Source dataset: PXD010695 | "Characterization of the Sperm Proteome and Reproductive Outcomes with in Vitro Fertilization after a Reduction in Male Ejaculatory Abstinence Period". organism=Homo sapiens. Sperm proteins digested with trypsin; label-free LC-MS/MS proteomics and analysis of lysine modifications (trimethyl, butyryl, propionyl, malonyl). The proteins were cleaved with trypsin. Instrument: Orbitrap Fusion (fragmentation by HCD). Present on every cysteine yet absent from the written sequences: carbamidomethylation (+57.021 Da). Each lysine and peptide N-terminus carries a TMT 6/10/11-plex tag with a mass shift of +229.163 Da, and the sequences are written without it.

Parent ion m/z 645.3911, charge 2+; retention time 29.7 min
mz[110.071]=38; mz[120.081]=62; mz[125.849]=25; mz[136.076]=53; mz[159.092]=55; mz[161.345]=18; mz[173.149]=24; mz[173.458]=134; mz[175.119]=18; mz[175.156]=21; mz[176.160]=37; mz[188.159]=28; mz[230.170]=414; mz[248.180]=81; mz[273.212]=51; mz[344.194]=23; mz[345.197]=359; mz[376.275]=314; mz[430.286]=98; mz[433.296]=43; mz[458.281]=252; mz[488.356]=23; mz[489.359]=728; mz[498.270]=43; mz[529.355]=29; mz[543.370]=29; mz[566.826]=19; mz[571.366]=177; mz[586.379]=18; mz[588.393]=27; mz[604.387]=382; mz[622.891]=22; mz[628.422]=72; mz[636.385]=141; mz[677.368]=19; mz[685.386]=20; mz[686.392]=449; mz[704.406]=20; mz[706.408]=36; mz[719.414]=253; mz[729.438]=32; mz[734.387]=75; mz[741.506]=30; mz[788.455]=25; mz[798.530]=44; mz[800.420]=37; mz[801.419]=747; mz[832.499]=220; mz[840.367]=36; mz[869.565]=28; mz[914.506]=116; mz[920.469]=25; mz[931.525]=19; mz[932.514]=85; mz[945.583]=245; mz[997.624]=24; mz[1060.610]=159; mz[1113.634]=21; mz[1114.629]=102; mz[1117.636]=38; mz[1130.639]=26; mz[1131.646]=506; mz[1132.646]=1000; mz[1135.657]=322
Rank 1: DLLDDLK (about even) / DLIDDLK (about even)
Assigned peaks, taking the likeliest candidate: 376.28 y1; 489.36 y2; 604.39 y3; 719.41 y4; 832.50 y5; 945.58 y6; 345.20 b1; 458.28 b2; 571.37 b3; 686.39 b4; 801.42 b5; 914.51 b6; 586.38 y3-H2O; 430.29 a2; 543.37 a3; 636.39 precursor-H2O++; 230.17 intact tag